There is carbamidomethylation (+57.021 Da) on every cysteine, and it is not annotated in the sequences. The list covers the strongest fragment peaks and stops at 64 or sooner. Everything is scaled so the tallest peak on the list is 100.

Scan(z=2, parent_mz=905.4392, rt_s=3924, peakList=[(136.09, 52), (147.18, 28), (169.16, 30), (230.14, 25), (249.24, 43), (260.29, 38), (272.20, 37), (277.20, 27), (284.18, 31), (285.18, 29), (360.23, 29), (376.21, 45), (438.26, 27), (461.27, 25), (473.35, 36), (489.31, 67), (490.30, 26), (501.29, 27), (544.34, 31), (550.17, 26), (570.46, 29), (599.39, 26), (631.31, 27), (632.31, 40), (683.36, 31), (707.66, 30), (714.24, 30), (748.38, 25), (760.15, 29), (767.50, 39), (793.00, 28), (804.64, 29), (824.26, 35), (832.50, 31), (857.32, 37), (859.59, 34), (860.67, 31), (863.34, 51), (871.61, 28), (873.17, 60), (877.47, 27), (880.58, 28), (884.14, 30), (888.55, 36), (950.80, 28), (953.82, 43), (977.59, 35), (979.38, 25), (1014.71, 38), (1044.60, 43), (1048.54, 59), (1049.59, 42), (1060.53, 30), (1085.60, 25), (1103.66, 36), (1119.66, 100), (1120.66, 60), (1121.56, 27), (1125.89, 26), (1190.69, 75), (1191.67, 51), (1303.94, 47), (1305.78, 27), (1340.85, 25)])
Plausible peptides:
1) LYTELAAANDCVNDLK (99%)
Mods: only the fixed ones
Chemical formula: C77H124N20O28S
Explained intensity: 42%
Backbone bonds with an ion: 11 of 15
From protein: Kinesin heavy chain, putative (TGME49_273560, A0A125YU28)
Organism: Toxoplasma gondii
Measured neutral mass: 1808.864 Da
Residues the ladder does not order: L1-Y2, T3-E4, C11-V12, N13-D14
Peak identities: 136.09 is imm Y | 147.18 is y1 | 249.24 is a2 | 260.29 is y2 | 277.20 is b2 | 360.23 is b3-18 | 489.31 is y4 | 490.30 is y4 isotope | 570.46 is y5-18 | 748.38 is y6 | 767.50 is y14^2+ | 863.34 is y7 | 977.59 is y8 | 1044.60 is b10-18 | 1048.54 is y9 | 1049.59 is y9 isotope | 1119.66 is y10 | 1120.66 is y10 isotope | 1190.69 is y11 | 1191.67 is y11 isotope | 1303.94 is y12

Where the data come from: Species sampled: Toxoplasma gondii. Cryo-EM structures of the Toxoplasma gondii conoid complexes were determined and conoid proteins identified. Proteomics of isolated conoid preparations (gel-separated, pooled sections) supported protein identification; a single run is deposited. Peptides were produced with trypsin as the protease. The instrument was Orbitrap Eclipse. Fragment tolerance: 0.5 m/z.